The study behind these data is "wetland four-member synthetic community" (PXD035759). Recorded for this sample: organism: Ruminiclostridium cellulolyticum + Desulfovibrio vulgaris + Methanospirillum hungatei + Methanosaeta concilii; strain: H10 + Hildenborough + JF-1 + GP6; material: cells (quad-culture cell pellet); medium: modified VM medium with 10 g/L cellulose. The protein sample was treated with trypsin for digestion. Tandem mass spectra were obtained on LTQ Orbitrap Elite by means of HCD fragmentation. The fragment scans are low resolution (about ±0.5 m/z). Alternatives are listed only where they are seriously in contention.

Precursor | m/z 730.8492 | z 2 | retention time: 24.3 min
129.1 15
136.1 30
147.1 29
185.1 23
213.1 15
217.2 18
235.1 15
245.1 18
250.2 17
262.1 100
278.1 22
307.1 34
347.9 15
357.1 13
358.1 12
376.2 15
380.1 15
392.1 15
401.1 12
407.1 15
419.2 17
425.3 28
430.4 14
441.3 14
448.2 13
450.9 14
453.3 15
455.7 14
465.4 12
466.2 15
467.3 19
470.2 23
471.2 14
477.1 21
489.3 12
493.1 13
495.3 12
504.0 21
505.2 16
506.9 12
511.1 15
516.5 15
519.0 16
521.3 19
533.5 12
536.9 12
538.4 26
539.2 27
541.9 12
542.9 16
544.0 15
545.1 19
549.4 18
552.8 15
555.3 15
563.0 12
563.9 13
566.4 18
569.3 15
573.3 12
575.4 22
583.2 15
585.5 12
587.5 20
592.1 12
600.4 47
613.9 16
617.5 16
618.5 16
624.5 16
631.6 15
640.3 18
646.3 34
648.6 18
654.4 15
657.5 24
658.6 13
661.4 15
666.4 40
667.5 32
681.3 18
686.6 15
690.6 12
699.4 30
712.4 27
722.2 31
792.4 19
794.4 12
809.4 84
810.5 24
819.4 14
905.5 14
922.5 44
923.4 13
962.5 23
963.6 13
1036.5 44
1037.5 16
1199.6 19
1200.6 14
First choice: FNYNIYNRNDK (confidence 99%)
Mods: none
Monoisotopic mass: 1459.6844 Da
Explained intensity: 33%
Organism: Ruminiclostridium cellulolyticum
Precursor neutral mass: 1459.684 Da
Stretches of unproven order: F1-Y3, N7-R8, N9-D10
Fragment annotation: 147.1: y1, 376.2: y3, 646.3: y5, 809.4: y6, 922.5: y7, 1036.5: y8, 519.0: y8++, 425.3: b3, 539.2: b4, 129.1: y1-H2O, 792.4: y6-NH3, 905.5: y7-NH3, 245.1: b2-NH3 or y2-NH3, 262.1: y2 or b2, 600.4: y9++ or b9++, 1199.6: y9 or b9, 722.2: p-H2O++, 136.1: Imm-Y, 810.5: y6 iso1, 923.4: y7 iso1, 1037.5: y8 iso1